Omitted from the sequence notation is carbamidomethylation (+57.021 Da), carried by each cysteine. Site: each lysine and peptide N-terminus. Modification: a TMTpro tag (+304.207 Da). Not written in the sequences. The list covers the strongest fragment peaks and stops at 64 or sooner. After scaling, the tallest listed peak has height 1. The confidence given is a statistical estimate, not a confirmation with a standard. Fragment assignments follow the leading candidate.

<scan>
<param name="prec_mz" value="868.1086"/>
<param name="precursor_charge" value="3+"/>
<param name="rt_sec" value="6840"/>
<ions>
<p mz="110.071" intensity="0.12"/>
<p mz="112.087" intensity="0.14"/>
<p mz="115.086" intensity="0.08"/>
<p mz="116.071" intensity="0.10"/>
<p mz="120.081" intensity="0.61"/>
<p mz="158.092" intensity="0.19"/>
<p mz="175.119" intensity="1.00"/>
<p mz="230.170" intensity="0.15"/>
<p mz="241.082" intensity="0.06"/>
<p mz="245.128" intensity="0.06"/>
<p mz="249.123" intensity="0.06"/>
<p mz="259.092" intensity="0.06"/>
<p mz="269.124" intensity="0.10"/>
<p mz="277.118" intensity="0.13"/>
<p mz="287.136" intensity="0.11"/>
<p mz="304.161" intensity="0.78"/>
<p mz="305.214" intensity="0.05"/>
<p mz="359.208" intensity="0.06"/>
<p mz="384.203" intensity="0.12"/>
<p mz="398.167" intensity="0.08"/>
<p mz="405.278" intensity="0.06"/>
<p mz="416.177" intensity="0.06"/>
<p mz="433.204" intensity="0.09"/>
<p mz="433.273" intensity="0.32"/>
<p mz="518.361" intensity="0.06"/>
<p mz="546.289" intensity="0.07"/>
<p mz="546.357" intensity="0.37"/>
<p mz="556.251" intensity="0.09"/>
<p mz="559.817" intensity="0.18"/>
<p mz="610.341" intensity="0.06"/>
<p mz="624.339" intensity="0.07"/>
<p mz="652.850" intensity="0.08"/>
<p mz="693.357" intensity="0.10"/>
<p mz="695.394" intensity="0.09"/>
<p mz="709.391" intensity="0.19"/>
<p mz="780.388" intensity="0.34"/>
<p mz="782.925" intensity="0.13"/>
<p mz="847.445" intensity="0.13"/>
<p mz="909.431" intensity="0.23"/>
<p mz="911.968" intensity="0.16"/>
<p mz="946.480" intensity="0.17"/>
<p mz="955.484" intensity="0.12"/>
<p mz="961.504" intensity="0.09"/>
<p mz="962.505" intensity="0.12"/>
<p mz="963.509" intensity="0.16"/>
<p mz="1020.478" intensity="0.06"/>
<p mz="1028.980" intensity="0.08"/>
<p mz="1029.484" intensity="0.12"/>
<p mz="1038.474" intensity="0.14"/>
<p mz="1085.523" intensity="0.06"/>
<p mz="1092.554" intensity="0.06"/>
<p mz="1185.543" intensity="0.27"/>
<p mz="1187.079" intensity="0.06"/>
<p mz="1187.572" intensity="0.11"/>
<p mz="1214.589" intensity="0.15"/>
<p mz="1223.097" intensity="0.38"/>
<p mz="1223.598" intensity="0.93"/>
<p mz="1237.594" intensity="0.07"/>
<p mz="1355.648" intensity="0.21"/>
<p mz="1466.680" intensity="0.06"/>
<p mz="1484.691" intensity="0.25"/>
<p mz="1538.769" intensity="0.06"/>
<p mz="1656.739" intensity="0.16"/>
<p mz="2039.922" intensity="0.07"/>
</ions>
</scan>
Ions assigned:
112.087 → imm R-NH3
120.081 → imm F
158.092 → y1-NH3
175.119 → y1
241.082 → EE-H2O internal
245.128 → PF internal
249.123 → FE-CO internal
259.092 → EE internal
277.118 → FE internal
287.136 → y2-NH3
304.161 → y2
305.214 → cleaved tag
405.278 → a1
416.177 → y3-NH3
433.204 → y3
433.273 → b1
518.361 → a2
546.289 → y4
546.357 → b2
559.817 → b7++
624.339 → b8++
652.850 → b9++
693.357 → y5
709.391 → b10++
780.388 → y6
782.925 → b11++
847.445 → b12++
909.431 → y7
911.968 → b13++
946.480 → b14-H2O++
955.484 → b14++
1028.980 → y17++
1029.484 → y17++ iso1
1038.474 → y8
1085.523 → y18++
1185.543 → y9
1355.648 → y11
1466.680 → y12-H2O
1484.691 → y12
1656.739 → y14
2039.922 → y17-NH3
Match: QLPFRGDEGIFEESFIEER (99%)
Modifications: only the fixed ones
Formula: C111[13C]7H177N27[15N]2O37
Theoretical neutral mass: 2601.3036 Da
Error: +0.2 ppm
Intensity explained: 70%
Bonds covered: 15 of 18
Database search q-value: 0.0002
Measured neutral mass: 2601.304 Da
Order taken from the database: P3-R5, G6-D7

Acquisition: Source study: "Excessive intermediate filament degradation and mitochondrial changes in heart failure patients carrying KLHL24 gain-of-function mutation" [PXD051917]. The sample material stems from Homo sapiens. The protein sample was treated with trypsin for digestion. Measured on Orbitrap Exploris 480 (HCD).